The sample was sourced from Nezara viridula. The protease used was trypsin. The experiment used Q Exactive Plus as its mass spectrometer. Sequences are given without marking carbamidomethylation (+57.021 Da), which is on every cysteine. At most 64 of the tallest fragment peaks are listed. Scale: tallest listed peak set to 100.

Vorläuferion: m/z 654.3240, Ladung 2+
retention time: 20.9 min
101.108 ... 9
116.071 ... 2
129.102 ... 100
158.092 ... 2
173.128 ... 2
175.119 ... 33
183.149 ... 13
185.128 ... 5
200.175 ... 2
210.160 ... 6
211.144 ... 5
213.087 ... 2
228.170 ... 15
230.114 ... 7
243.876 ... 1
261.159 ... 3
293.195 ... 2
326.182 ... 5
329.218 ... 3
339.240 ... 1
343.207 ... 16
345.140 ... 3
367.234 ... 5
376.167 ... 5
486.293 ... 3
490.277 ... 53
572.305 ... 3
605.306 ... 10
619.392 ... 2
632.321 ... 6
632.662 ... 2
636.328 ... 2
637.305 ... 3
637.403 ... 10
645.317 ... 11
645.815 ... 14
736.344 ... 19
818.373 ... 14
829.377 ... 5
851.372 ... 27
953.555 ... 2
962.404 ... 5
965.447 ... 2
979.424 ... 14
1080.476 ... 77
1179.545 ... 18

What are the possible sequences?
KVTQDMDFPAR
Estimated confidence: 0.99

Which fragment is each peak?
- 101.108: a1
- 158.092: y1-NH3
- 175.119: y1
- 200.175: a2
- 210.160: b2-H2O
- 211.144: b2-NH3
- 228.170: b2
- 230.114: internal-TQ
- 326.182: y3-NH3
- 329.218: b3
- 343.207: y3
- 345.140: internal-TQD
- 490.277: y4
- 572.305: b5
- 605.306: y5
- 645.317: parent-H2O 2+
- 645.815: parent-NH3 2+
- 736.344: y6
- 818.373: b7
- 851.372: y7
- 962.404: y8-NH3
- 965.447: b8
- 979.424: y8
- 1080.476: y9
- 1179.545: y10

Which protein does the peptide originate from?
Salivary secreted peptide (NEZAVI_LOCUS13251, A0A9P0MVD9), residues 113 to 123.

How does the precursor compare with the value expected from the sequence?
The theoretical value, m/z 654.3243, yields a relative error of -0.4 ppm.

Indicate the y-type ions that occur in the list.
y1, y3, y4, y5, y6, y7, y8, y9 and y10.